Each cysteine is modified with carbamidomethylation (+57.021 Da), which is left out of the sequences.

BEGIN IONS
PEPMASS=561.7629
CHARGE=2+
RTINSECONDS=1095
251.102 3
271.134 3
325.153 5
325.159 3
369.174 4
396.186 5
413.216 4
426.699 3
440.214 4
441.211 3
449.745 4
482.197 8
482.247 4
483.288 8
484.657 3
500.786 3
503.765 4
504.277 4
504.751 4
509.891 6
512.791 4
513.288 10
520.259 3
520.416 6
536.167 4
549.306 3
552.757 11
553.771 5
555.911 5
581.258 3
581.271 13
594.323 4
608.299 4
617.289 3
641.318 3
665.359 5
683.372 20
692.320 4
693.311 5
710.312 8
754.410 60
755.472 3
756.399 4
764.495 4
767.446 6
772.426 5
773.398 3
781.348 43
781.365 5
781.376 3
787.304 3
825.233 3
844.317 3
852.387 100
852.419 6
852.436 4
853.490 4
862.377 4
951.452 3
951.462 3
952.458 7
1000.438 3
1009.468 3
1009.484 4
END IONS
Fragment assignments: y4+ at 482.197, y5+ at 581.271, y6+ at 710.312, y7+ at 781.348, y8+ at 852.387, y8++ at 426.699, y9+ at 951.452, y10++ at 504.751, b5+ at 413.216, b7+ at 641.318, y5-H3PO4+ at 483.288, y7-H3PO4+ at 683.372, y8-H3PO4+ at 754.410, y9-H3PO4+ at 853.490, b4-NH3+ at 325.153, b5-NH3+ at 396.186, precursor-H2O++ at 552.757
Sequences that fit:
- NGVAAEVS[Phospho]PAK (0.99)
Mods: phosphorylation on S8; Elemental formula: C44H76N13O19P; Matched intensity: 61%; Backbone bonds with an ion: 7 of 10; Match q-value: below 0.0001; Protein: HIRA-interacting protein 3 (HIRIP3, Q9BW71); Position in protein: 118-128

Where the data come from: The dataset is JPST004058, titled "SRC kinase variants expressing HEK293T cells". The sample analysed here came from Homo sapiens. The sample: strain: HEK293T; material: cell lysate; extract: TiO2 phosphopeptide enrichment. Proteins were proteolysed with trypsin.